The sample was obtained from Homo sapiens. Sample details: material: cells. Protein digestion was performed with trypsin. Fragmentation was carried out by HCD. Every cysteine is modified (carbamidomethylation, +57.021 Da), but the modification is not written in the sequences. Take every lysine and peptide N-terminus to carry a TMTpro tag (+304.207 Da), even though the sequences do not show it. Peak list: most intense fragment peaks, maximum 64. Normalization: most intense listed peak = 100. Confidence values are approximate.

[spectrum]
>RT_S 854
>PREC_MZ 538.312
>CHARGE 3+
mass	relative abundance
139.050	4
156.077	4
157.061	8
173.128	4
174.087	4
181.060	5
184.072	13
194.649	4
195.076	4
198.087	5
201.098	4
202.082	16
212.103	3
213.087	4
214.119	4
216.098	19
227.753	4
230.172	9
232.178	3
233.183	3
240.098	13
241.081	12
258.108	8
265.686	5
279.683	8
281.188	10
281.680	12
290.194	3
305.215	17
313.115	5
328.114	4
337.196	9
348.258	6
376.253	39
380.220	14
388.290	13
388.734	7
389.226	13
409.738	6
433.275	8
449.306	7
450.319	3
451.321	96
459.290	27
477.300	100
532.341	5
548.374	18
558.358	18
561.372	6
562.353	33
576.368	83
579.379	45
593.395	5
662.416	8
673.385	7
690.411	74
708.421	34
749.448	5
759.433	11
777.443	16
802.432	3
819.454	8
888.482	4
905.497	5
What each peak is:
| m/z | ion |
|---|---|
| 174.09 | internal-NS-CO |
| 184.07 | internal-NS-H2O |
| 198.09 | internal-SQ-H2O |
| 202.08 | internal-NS |
| 214.12 | internal-VN |
| 216.10 | internal-SQ |
| 240.10 | internal-QE-H2O |
| 258.11 | internal-QE |
| 281.68 | y(2)-NH3²⁺ |
| 290.19 | y(2)²⁺ |
| 305.22 | intact tag |
| 348.26 | a(1) |
| 376.25 | b(1) |
| 409.74 | y(4)-H2O²⁺ |
| 449.31 | a(2) |
| 451.32 | y(1) |
| 459.29 | b(2)-H2O |
| 477.30 | b(2) |
| 548.37 | a(3) |
| 558.36 | b(3)-H2O |
| 561.37 | y(2)-H2O |
| 562.35 | y(2)-NH3 |
| 576.37 | b(3) |
| 579.38 | y(2) |
| 662.42 | a(4) |
| 673.39 | b(4)-NH3 |
| 690.41 | b(4) |
| 708.42 | y(3) |
| 749.45 | a(5) |
| 759.43 | b(5)-H2O |
| 777.44 | b(5) |
| 819.45 | y(4)-NH3 |
| 888.48 | b(6)-NH3 |
| 905.50 | b(6) |
Ranking: {"ATVNSQEQK": 0.99}
Chemical formula: C56[13C]14H119N15[15N]4O23
Share of listed intensity explained: 81%
Bond coverage: 8 of 8
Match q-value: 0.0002
Measured neutral mass: 1611.914 Da